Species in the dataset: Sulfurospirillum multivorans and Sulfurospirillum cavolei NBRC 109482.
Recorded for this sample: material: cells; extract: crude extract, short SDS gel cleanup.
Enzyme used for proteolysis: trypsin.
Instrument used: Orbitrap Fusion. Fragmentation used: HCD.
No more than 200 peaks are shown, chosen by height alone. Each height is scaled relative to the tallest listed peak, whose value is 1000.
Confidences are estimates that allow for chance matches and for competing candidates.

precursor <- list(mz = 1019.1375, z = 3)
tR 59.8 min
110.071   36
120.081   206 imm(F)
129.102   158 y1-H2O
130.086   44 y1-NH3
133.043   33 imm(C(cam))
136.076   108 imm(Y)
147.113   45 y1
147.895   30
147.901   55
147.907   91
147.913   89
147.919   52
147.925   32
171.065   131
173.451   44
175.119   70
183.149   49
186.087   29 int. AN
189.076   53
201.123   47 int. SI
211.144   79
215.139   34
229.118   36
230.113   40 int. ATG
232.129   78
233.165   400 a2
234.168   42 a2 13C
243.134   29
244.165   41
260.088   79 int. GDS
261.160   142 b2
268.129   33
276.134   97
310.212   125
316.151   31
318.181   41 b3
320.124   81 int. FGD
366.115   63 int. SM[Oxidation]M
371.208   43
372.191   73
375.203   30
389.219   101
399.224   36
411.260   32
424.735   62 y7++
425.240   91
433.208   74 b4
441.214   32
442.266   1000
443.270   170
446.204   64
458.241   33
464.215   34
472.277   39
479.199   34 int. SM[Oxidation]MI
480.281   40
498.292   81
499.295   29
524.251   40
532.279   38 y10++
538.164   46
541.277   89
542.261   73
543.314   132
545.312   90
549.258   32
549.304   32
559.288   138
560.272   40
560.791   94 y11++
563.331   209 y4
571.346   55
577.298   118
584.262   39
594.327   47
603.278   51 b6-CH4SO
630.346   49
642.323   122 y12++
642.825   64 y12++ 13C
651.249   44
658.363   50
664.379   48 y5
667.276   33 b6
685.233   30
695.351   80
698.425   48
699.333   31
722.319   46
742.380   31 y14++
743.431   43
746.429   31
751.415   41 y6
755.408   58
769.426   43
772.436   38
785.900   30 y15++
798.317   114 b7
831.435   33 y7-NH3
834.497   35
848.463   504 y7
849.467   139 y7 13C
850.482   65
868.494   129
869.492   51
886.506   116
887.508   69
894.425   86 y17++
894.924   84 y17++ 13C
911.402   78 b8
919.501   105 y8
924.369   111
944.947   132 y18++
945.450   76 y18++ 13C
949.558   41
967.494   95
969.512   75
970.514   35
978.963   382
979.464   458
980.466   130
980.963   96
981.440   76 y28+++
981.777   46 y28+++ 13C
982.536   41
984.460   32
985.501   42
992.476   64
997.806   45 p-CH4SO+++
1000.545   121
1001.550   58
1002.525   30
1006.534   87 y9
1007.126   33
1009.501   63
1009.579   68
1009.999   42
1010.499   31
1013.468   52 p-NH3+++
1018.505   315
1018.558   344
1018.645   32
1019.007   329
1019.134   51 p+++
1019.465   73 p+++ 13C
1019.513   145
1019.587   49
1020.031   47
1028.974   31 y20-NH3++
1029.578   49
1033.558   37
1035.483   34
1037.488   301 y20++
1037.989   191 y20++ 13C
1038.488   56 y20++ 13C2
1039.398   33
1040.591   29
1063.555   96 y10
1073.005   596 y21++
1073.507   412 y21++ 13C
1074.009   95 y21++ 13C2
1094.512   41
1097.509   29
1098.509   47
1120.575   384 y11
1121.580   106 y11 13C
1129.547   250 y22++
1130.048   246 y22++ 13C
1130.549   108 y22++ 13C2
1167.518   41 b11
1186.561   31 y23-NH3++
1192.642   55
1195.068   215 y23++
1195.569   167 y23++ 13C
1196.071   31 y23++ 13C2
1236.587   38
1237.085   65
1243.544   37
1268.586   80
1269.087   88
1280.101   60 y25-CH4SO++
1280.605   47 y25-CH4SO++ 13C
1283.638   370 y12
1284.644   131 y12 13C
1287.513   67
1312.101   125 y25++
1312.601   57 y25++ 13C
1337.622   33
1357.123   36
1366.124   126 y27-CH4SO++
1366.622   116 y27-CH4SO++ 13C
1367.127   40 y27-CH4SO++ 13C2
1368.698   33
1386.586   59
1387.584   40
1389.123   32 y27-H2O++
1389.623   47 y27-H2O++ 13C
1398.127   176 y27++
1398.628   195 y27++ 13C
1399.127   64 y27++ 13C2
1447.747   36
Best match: LFGDSM[Oxidation]MIANATGC[Carbamidomethyl]SSIYGGSAPSTPYRK
Assignment confidence: very likely
Modifications: oxidation on M6 and carbamidomethylation on C14; Monoisotopic mass: 3054.3885 Da; Precursor error: +0.7 ppm; Source protein: Pyruvate-ferredoxin/flavodoxin oxidoreductase (por, A0AA86AQI5); Residues: 835-863; Precursor neutral mass: 3054.391 Da